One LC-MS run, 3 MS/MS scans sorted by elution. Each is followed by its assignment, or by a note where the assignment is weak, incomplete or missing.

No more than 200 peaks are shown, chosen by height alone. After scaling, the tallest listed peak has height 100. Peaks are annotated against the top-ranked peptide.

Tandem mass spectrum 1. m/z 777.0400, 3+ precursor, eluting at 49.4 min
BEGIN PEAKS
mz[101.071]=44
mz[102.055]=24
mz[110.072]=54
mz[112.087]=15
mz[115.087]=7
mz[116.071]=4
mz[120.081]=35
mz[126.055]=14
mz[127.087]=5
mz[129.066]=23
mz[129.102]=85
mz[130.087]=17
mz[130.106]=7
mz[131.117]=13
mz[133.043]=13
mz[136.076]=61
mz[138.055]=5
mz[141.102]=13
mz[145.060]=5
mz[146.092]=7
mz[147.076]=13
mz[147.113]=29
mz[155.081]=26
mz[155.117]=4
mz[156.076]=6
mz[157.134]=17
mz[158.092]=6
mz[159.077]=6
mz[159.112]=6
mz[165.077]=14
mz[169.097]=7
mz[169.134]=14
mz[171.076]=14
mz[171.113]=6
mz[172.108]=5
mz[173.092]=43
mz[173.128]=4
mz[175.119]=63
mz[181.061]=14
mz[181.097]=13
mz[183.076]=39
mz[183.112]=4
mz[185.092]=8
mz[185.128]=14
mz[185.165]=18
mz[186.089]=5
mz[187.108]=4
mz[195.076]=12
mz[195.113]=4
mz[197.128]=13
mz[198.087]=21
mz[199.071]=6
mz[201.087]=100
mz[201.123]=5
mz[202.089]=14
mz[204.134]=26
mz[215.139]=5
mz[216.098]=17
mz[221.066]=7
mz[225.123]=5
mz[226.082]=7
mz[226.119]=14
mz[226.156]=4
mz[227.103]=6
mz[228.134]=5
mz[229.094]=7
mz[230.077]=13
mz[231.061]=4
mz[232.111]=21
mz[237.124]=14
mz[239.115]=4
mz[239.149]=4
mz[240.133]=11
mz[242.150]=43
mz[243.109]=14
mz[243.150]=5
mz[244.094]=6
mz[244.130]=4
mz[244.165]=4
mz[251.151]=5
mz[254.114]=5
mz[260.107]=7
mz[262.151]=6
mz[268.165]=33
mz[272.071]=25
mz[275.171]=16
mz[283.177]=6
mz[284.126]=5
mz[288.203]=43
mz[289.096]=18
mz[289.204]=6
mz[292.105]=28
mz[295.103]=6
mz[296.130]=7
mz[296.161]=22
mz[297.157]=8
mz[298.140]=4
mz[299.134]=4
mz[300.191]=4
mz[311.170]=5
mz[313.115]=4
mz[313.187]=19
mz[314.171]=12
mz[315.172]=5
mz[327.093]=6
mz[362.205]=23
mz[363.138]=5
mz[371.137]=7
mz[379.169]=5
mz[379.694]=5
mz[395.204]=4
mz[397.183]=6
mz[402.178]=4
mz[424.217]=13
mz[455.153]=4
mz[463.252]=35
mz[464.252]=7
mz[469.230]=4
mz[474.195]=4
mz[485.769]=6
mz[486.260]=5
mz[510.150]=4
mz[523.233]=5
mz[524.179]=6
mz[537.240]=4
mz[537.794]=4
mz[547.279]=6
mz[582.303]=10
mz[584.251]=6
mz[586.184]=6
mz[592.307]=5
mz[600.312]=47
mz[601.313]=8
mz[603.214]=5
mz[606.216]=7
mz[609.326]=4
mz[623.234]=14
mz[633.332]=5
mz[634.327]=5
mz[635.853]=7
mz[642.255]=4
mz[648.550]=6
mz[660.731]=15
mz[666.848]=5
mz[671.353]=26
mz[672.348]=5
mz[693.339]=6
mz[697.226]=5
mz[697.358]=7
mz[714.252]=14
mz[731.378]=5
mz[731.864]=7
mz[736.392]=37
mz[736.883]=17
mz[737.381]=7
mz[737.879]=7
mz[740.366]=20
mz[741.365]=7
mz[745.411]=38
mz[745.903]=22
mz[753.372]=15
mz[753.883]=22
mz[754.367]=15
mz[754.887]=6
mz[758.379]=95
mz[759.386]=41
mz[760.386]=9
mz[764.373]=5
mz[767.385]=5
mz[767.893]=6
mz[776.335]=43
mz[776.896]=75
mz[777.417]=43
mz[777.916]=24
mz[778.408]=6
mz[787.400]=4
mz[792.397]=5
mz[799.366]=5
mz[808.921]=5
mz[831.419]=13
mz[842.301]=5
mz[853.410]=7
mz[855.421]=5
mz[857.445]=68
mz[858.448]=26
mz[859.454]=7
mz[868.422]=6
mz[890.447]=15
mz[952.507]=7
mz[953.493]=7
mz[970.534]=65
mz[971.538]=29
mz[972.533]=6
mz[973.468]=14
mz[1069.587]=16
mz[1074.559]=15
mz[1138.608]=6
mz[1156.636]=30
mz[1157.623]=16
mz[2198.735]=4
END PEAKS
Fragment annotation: [(101.071, "imm(Q)"), (102.055, "a1"), (110.072, "imm(H)"), (129.102, "y1-H2O"), (130.087, "y1-NH3"), (130.106, "y1-H2O isotope"), (133.043, "imm(C(cam))"), (147.113, "y1"), (173.092, "a2"), (183.076, "b2-H2O"), (187.108, "y2-NH3"), (198.087, "internal-SAG-H2O"), (201.087, "b2"), (202.089, "b2 isotope"), (204.134, "y2"), (216.098, "internal-SAG"), (275.171, "y3"), (296.161, "b3-H2O"), (300.191, "internal-SVL"), (313.187, "internal-AIQ"), (314.171, "b3"), (315.172, "b3 isotope"), (362.205, "y4"), (379.694, "y8(2+)"), (395.204, "internal-VSAH"), (397.183, "internal-SAHT"), (402.178, "internal-IQC(+57.02)"), (424.217, "b4-H2O"), (463.252, "y5"), (464.252, "y5 isotope"), (485.769, "y10(2+)"), (582.303, "y6-H2O"), (584.251, "b5-H2O"), (600.312, "y6"), (601.313, "y6 isotope"), (671.353, "y7"), (740.366, "y8-H2O"), (741.365, "y8-H2O isotope"), (758.379, "y8"), (759.386, "y8 isotope"), (760.386, "y8 2nd isotope"), (855.421, "y17-H2O(2+)"), (857.445, "y9"), (858.448, "y9 isotope"), (859.454, "y9 2nd isotope"), (970.534, "y10"), (971.538, "y10 isotope"), (972.533, "y10 2nd isotope"), (1069.587, "y11"), (1138.608, "y12-H2O"), (1156.636, "y12")]
Sequence: EAIQC(+57.02)VDNN(+0.98)QSVLVSAHTSAGK
Assignment confidence: 0.40
Other candidates: EAIQC(+57.02)VDN(+0.98)NQSVLVSAHTSAGK 0.35; EAIQC(+57.02)VDNNQ(+0.98)SVLVSAHTSAGK 0.20

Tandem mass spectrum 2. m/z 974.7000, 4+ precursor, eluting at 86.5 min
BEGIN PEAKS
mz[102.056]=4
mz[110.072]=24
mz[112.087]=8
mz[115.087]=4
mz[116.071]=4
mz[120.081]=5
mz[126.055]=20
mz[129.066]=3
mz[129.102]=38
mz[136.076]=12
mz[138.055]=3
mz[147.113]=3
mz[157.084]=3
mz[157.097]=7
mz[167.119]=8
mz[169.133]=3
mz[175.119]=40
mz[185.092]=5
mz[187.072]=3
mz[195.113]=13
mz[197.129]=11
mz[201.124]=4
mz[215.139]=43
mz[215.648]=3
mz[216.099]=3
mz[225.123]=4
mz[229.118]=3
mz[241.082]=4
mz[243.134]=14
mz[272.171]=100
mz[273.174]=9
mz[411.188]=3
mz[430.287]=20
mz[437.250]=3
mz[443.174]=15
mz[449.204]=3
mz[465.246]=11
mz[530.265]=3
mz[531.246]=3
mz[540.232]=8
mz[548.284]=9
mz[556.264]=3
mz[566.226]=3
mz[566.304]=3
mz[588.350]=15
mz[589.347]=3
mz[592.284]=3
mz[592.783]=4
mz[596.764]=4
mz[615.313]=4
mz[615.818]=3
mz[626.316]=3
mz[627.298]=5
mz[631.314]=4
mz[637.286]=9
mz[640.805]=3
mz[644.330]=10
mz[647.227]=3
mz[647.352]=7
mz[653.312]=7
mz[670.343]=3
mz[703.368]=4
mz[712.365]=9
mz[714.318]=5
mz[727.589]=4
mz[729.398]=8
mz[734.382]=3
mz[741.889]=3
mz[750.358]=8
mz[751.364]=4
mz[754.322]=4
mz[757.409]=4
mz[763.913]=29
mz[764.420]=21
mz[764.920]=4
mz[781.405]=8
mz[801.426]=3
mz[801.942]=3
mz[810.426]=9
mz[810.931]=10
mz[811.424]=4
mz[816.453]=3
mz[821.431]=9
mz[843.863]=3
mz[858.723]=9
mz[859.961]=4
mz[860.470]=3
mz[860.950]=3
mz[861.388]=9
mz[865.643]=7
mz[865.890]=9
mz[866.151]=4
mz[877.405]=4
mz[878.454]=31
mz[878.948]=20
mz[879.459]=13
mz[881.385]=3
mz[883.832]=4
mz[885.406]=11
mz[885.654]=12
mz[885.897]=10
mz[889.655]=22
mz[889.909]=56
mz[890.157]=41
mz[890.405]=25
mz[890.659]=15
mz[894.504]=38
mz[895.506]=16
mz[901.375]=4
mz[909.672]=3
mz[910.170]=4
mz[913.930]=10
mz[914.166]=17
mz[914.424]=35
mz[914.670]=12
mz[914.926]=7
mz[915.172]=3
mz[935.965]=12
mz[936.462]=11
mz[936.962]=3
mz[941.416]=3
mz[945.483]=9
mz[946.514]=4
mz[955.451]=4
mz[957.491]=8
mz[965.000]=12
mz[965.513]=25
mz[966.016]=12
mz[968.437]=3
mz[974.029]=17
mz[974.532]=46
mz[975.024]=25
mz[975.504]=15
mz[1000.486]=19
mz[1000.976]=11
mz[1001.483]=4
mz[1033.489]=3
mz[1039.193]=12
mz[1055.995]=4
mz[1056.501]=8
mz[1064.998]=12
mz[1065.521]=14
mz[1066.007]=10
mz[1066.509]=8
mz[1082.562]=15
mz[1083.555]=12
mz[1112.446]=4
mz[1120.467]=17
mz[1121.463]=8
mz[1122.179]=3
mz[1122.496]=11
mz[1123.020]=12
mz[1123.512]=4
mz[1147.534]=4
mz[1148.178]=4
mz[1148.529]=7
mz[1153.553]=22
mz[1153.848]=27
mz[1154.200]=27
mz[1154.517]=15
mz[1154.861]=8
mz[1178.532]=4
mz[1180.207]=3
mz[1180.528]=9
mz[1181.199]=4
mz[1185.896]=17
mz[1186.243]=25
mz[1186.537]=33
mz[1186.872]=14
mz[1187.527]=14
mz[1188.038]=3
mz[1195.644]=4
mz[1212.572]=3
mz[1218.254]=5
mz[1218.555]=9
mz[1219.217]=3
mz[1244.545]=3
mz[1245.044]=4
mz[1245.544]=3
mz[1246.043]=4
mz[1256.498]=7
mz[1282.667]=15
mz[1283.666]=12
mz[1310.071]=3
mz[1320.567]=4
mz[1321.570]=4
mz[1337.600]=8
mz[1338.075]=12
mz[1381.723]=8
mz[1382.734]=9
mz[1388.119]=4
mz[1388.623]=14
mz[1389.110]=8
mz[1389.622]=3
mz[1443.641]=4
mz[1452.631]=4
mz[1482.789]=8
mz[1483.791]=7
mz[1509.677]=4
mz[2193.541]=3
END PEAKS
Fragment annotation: [(102.056, "a1"), (112.087, "imm(R-NH3)"), (175.119, "y1"), (215.139, "a2"), (215.648, "y3(2+)"), (225.123, "b2-H2O"), (243.134, "b2"), (411.188, "internal-PPSE"), (430.287, "y3"), (443.174, "internal-PSEE"), (540.232, "internal-PPSEE"), (556.264, "internal-PSEEI"), (615.313, "y10(2+)"), (615.818, "y10(2+) isotope"), (631.314, "b12-NH3(2+)"), (637.286, "internal-PPPSEE"), (653.312, "internal-PPSEEI"), (712.365, "y6-NH3"), (729.398, "y6"), (750.358, "b7"), (751.364, "b7 isotope"), (763.913, "y13(2+)"), (764.420, "y13(2+) isotope"), (764.920, "y13(2+) 2nd isotope"), (821.431, "y14(2+)"), (861.388, "b8-H2O"), (878.454, "y15(2+)"), (878.948, "y15(2+) isotope"), (889.655, "y31(4+)"), (889.909, "y31(4+) isotope"), (890.157, "y31(4+) 2nd isotope"), (890.405, "y31(4+) 3rd isotope"), (935.965, "y16(2+)"), (936.462, "y16(2+) isotope"), (936.962, "y16(2+) 2nd isotope"), (955.451, "y8-NH3"), (968.437, "y25(3+)"), (1000.486, "y17(2+)"), (1055.995, "y18-H2O(2+)"), (1056.501, "y18-NH3(2+)"), (1064.998, "y18(2+)"), (1178.532, "y20-NH3(2+)"), (1185.896, "y31(3+)"), (1244.545, "y21(2+)"), (1245.044, "y21(2+) isotope"), (1245.544, "y21(2+) 2nd isotope"), (1246.043, "y21(2+) 3rd isotope"), (1337.600, "y23(2+)"), (1388.119, "y24(2+)"), (1388.623, "b25-H2O(2+)"), (1443.641, "y25-NH3(2+)")]
Sequence: ELPPPSEEIKTGEDEDEEDNDALLKENESPDVRR selected as M+1
Assignment confidence: 0.90
Calculated mass: 3893.7927 Da

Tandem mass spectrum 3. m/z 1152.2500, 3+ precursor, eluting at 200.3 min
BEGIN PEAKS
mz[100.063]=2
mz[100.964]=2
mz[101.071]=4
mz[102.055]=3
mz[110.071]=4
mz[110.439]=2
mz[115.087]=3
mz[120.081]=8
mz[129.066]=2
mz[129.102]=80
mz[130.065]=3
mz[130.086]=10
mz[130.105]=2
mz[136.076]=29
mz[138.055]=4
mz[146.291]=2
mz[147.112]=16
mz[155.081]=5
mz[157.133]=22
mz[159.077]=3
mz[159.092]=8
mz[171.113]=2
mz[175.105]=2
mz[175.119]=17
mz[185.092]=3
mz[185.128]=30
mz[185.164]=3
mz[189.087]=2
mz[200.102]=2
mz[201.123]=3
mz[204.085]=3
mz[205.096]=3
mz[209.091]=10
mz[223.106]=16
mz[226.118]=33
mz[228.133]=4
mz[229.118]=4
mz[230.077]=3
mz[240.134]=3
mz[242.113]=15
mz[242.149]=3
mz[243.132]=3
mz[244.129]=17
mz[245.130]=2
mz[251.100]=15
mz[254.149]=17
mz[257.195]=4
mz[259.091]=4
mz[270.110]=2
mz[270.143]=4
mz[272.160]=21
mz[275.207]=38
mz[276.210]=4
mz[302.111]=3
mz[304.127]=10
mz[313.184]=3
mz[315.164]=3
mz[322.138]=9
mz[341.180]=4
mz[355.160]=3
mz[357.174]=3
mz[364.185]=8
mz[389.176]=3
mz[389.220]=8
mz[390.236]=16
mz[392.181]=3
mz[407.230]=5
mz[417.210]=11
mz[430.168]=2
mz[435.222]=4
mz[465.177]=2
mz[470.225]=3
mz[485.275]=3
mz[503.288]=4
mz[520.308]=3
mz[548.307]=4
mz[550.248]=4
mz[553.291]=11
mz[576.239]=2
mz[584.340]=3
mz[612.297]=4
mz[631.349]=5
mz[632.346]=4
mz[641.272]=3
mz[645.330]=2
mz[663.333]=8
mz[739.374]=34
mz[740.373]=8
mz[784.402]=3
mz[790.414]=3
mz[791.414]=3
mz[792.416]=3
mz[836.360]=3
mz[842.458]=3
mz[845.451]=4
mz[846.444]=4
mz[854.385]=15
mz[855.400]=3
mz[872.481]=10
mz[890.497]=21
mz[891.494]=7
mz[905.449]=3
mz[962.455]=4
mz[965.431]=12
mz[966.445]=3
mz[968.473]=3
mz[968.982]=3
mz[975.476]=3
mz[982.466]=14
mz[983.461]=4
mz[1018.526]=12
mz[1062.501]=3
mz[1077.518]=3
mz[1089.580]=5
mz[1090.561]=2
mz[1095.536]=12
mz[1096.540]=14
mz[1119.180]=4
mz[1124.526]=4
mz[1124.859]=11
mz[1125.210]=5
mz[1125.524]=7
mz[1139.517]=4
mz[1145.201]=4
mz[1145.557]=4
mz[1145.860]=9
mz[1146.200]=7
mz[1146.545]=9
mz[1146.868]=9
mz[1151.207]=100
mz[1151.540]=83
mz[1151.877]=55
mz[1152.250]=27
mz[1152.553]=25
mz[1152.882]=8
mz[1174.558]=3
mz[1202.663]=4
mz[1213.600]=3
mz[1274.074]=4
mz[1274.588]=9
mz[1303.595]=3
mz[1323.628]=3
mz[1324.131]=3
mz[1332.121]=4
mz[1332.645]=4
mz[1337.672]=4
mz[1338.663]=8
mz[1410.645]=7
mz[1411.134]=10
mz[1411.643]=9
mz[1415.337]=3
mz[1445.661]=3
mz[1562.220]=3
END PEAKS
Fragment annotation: [(101.071, "imm(Q)"), (102.055, "imm(E)"), (129.102, "y1-H2O"), (130.086, "y1-NH3"), (130.105, "y1-H2O isotope"), (136.076, "imm(Y)"), (147.112, "y1"), (157.133, "a2"), (159.077, "internal-AS"), (159.092, "imm(W)"), (185.128, "b2"), (200.102, "internal-QA"), (201.123, "internal-LD-CO"), (223.106, "internal-SY-CO"), (228.133, "internal-VQ"), (229.118, "internal-LD"), (230.077, "internal-NN(+0.98)"), (242.149, "internal-IQ"), (243.132, "internal-LE"), (244.129, "internal-DK"), (245.130, "internal-DK isotope"), (251.100, "internal-SY"), (254.149, "b3-H2O"), (257.195, "y2-H2O"), (259.091, "internal-EE"), (272.160, "b3"), (275.207, "y2"), (276.210, "y2 isotope"), (302.111, "internal-DW"), (304.127, "internal-ASY-H2O"), (313.184, "internal-QAL"), (322.138, "internal-ASY"), (357.174, "internal-LEN"), (364.185, "internal-SYL"), (390.236, "y3"), (392.181, "internal-YLD"), (407.230, "a4"), (417.210, "b4-H2O"), (430.168, "internal-QDW"), (435.222, "b4"), (465.177, "internal-DWY"), (520.308, "a5"), (548.307, "b5"), (553.291, "y4"), (645.330, "b6-H2O"), (663.333, "b6"), (739.374, "y5"), (740.373, "y5 isotope"), (790.414, "y12(2+)"), (791.414, "b7"), (792.416, "b7 isotope"), (872.481, "b8-H2O"), (890.497, "b8"), (891.494, "b8 isotope"), (905.449, "y14(2+)"), (962.455, "y15(2+)"), (965.431, "y7-NH3"), (982.466, "y7"), (983.461, "y7 isotope"), (1062.501, "y17(2+)"), (1077.518, "y8-H2O"), (1089.580, "b10"), (1095.536, "y8"), (1096.540, "y8 isotope"), (1174.558, "y19-H2O(2+)"), (1202.663, "b11"), (1274.588, "y21-NH3(2+)"), (1323.628, "y22-H2O(2+)"), (1324.131, "y22-H2O(2+) isotope"), (1332.645, "y22(2+)"), (1337.672, "y10"), (1445.661, "y24-NH3(2+)")]
Sequence: LASYLDKVQALEEANN(+0.98)DLENKIQDWYDKK
Assignment confidence: 0.45
Other candidates: LASYLDKVQALEEAN(+0.98)NDLENKIQDWYDKK 0.25; LASYLDKVQALEEANNDLEN(+0.98)KIQDWYDKK 0.15

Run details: Sample species: Homo sapiens. Nuclear protein extraction from stimulated PBMCs, tryptic digestion, LC-MS/MS on a Q Exactive high-resolution mass spectrometer. Recorded for this sample: material: peripheral blood mononuclear cells; treatment: inflammatory stimulation; extract: nuclear proteins; method: Q Exactive LC-MS/MS. Enzyme used for proteolysis: trypsin. The spectra were recorded with HCD fragmentation.